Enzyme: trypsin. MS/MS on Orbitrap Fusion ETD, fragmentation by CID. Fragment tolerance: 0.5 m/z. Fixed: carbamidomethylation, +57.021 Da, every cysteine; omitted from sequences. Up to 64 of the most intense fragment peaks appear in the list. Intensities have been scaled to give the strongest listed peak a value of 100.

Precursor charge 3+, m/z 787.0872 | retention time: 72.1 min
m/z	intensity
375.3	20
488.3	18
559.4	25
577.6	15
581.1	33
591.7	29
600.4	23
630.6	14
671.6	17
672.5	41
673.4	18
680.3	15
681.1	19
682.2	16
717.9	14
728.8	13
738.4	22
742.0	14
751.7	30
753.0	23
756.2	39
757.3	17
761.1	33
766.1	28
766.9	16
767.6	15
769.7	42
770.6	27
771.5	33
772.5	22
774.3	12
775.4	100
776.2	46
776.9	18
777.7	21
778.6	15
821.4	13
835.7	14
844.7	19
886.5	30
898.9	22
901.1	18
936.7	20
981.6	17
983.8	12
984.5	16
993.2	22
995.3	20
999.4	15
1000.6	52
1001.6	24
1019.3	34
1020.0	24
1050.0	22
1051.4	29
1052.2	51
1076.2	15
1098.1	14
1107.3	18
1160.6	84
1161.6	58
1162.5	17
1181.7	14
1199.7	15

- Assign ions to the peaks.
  [(375.3, "y3"), (488.3, "y4"), (559.4, "y5"), (672.5, "y6"), (771.5, "y7"), (886.5, "y8"), (1000.6, "y9"), (1160.6, "y10"), (581.1, "y10^2+"), (630.6, "y11^2+"), (681.1, "y12^2+"), (995.3, "y17^2+"), (1199.7, "b10"), (600.4, "b10^2+"), (680.3, "b11^2+"), (844.7, "b14^2+"), (901.1, "b15^2+"), (936.7, "b16^2+"), (993.2, "b17^2+"), (1107.3, "b19^2+"), (981.6, "b8-18"), (1098.1, "b19-18^2+"), (673.4, "y6 13C"), (1001.6, "y9 13C"), (1161.6, "y10 13C")]

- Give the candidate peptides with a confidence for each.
  EKIEKELETVCNDVLALLDK
ID confidence: 99%